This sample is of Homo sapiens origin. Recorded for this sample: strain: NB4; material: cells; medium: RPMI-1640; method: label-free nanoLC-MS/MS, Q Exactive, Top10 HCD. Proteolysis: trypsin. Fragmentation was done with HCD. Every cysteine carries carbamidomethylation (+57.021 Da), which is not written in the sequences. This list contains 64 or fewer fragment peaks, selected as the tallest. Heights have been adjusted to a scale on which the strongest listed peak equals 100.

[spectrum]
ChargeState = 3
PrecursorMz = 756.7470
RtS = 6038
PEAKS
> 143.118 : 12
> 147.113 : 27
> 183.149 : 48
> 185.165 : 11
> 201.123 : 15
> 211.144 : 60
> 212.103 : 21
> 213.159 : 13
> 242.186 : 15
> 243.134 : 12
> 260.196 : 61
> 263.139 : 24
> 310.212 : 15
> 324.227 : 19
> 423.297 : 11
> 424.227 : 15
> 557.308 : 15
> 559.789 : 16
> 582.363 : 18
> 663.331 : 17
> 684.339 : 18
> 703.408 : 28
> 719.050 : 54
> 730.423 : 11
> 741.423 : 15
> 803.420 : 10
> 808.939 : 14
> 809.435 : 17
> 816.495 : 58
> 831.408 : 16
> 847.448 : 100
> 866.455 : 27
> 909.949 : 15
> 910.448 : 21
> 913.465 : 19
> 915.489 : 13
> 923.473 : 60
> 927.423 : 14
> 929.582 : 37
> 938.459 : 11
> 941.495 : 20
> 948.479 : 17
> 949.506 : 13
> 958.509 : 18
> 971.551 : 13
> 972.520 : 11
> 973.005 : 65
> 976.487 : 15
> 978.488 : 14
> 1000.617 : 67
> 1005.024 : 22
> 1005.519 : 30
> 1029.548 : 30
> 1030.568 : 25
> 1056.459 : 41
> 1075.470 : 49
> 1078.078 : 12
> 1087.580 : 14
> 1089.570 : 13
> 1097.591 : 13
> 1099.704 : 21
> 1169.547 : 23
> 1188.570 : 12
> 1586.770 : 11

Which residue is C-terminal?
K, that is, lysine.

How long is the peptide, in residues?
The peptide has 20 residues.

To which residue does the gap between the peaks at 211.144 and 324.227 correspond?
Peak-to-peak difference 113.083; matches leucine or isoleucine (L/I), residue mass 113.084.

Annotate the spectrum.
y1: 147.113
a2: 183.149
int. IV-28: 185.165
b2: 211.144
int. IV: 213.159
y2-18: 242.186
int. EL: 243.134
y2: 260.196
int. PIV: 310.212
b3: 324.227
b4: 423.297
y6: 703.408
y19^3+: 719.050
y14^2+: 808.939
y14^2+ M+1: 809.435
y7: 816.495
y15^2+: 866.455
y16^2+: 923.473
b8: 927.423
y8: 929.582
y17^2+: 973.005
y9: 1000.617
b18^2+: 1005.024
b18^2+ M+1: 1005.519
y18^2+: 1029.548
b9: 1056.459
y19^2+: 1078.078
b10: 1169.547

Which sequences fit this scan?
LPIVNDCDELVAIIARTDLK
Posterior probability: 99%